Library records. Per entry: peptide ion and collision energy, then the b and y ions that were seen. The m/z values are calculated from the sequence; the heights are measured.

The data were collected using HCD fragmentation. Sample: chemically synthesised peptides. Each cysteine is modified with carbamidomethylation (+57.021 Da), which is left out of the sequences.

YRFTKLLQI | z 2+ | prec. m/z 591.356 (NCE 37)
1) 132.102/12 <y1>
2) 260.160/23 <y2>
3) 320.172/21 <b2>
4) 348.695/3 <b5(2+)>
5) 373.245/2 <y3>
6) 405.237/45 <b6(2+)>
7) 461.779/21 <b7(2+)>
8) 467.240/7 <b3>
9) 525.808/5 <b8(2+)>
10) 568.288/42 <b4>
11) 696.383/100 <b5>
12) 809.467/76 <b6>
13) 922.551/38 <b7>
14) 1050.609/3 <b8>

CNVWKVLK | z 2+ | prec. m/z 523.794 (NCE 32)
1) 147.113/100 <y1>
2) 260.197/44 <y2>
3) 275.081/84 <b2>
4) 359.265/28 <y3>
5) 374.149/52 <b3>
6) 386.758/8 <y6(2+)>
7) 443.779/6 <y7(2+)>
8) 487.360/18 <y4>
9) 560.229/15 <b4>
10) 673.440/75 <y5>
11) 688.324/8 <b5>
12) 772.508/55 <y6>
13) 787.392/29 <b6>
14) 886.551/14 <y7>
15) 900.476/19 <b7>

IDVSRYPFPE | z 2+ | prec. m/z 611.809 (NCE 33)
1) 148.060/2 <y1>
2) 229.118/11 <b2>
3) 245.113/100 <y2>
4) 367.695/2 <b6(2+)>
5) 392.182/1 <y3>
6) 416.222/2 <b7(2+)>
7) 489.234/1 <y4>
8) 571.320/5 <b5>
9) 734.383/6 <b6>
10) 808.399/2 <y6>
11) 831.436/1 <b7>
12) 895.431/9 <y7>
13) 978.504/33 <b8>
14) 994.499/11 <y8>
15) 1109.526/9 <y9>

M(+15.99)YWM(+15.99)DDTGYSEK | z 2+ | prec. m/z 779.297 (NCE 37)
1) 147.113/54 <y1>
2) 276.155/24 <y2>
3) 311.106/56 <b2>
4) 363.187/100 <y3>
5) 497.185/46 <b3>
6) 526.251/32 <y4>
7) 583.272/56 <y5>
8) 684.320/73 <y6>
9) 799.347/37 <y7>
10) 914.374/49 <y8>
11) 1061.409/27 <y9>
12) 1247.489/10 <y10>

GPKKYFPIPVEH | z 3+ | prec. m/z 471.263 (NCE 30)
1) 155.081/4 <b2>
2) 156.077/29 <y1>
3) 241.124/17 <y4(2+)>
4) 283.176/3 <b3>
5) 285.119/24 <y2>
6) 346.192/5 <y6(2+)>
7) 361.205/8 <b6(2+)>
8) 384.188/7 <y3>
9) 409.732/34 <b7(2+)>
10) 411.271/2 <b4>
11) 466.274/23 <b8(2+)>
12) 481.241/100 <y4>
13) 514.800/1 <b9(2+)>
14) 574.335/4 <b5>
15) 594.325/5 <y5>
16) 691.377/6 <y6>
17) 721.403/16 <b6>
18) 931.540/3 <b8>

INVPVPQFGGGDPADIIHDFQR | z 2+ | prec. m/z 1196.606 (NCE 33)
1) 175.119/11 <y1>
2) 228.134/47 <b2>
3) 303.178/3 <y2>
4) 327.203/21 <b3>
5) 424.255/14 <b4>
6) 450.246/22 <y3>
7) 523.324/3 <b5>
8) 565.273/12 <y4>
9) 702.332/27 <y5>
10) 815.416/16 <y6>
11) 822.892/9 <y15(2+)>
12) 928.500/25 <y7>
13) 935.448/71 <y17(2+)>
14) 1033.508/8 <y19(2+)>
15) 1043.527/7 <y8>
16) 1114.564/3 <y9>
17) 1211.617/100 <y10>
18) 1326.644/3 <y11>
19) 1383.665/3 <y12>
20) 1440.687/3 <y13>
21) 1497.708/17 <y14>
22) 1644.776/15 <y15>
23) 1869.888/18 <y17>

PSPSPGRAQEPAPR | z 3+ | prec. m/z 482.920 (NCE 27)
1) 185.092/21 <b2>
2) 440.262/5 <y4>
3) 539.791/26 <y10(2+)>
4) 583.307/11 <y11(2+)>
5) 588.294/1 <b12(2+)>
6) 631.834/100 <y12(2+)>
7) 636.820/2 <b13(2+)>
8) 675.350/24 <y13(2+)>